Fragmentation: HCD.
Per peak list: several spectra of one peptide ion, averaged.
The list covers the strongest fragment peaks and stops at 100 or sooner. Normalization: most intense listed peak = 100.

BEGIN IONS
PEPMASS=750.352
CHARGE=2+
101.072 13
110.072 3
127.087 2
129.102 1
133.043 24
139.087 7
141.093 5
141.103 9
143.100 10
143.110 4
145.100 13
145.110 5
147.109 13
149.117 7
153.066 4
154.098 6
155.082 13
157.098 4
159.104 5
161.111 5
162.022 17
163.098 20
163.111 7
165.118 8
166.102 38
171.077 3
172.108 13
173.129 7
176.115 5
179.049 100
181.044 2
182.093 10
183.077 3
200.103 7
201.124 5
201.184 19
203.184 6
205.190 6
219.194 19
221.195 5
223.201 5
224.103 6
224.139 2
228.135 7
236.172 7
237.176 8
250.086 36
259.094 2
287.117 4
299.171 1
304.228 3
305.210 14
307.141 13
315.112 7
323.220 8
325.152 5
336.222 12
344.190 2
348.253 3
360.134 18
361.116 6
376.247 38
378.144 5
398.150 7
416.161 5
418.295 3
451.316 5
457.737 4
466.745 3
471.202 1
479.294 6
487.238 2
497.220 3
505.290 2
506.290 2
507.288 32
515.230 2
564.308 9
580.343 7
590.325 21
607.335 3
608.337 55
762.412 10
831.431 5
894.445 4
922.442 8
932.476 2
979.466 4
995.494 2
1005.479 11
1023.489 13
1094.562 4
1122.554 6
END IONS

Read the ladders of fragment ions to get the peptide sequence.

Precursor m/z 750.352 at 2+ works out to 1498.689 Da neutral mass.

y ladder as read from the C-terminus, with water plus a proton (19.018) as the base:
y? 179.049: +160.031 = a gap consistent with C + G
y? 250.086: +71.037 = A
y? 378.144: +128.058 = Q
The gap from the last y ion to the whole peptide (MH+) is 1121.55, which corresponds to a gap (residues unknown)

Series: b; read from: N-terminus; start: a proton (1.007):
b1 376.247: +375.240 = A with the terminal +304.21
b2 507.288: +131.041 = M
b3 608.337: +101.049 = T
b5 762.412: +154.075 = a gap consistent with G + P
b? 922.442: +160.030 = a gap consistent with C + G
b? 1023.489: +101.047 = T
b? 1122.554: +99.065 = V
MH+ - H2O - last b ion: 359.13 = a gap (residues unknown)

Sequence with mass gaps: (itraq8)-AMT<gap 154.075><gap 160.030>TVQA<gap 160.031>.

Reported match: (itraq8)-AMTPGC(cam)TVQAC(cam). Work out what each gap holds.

Gap 154.075 -> PG (154.074)
Gap 160.030 -> C(cam) (160.031)
Gap 160.031 -> C(cam) (160.031)
Total: 1498.689 Da calculated, 1498.689 Da from the precursor.

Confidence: firm, 99%
Interpreted peaks: y1 at 179.049, y2 at 250.086, y3 at 378.144, b1 at 376.247, b2 at 507.288, b3 at 608.337, b5 at 762.412, b6 at 922.442, b7 at 1023.489, b8 at 1122.554, y3-18 at 360.134, y3-17 at 361.116, b3-18 at 590.325, b7-18 at 1005.479, a1 at 348.253, a2 at 479.294, a3 at 580.343, a6 at 894.445, a7 at 995.494, a8 at 1094.562, internal VQA at 299.171, internal PGC(cam) at 315.112, internal TPGC(cam) at 416.161, internal PGC(cam)TV at 515.230, immonium Q at 101.072, immonium C(cam) at 133.043, tag ion at 305.210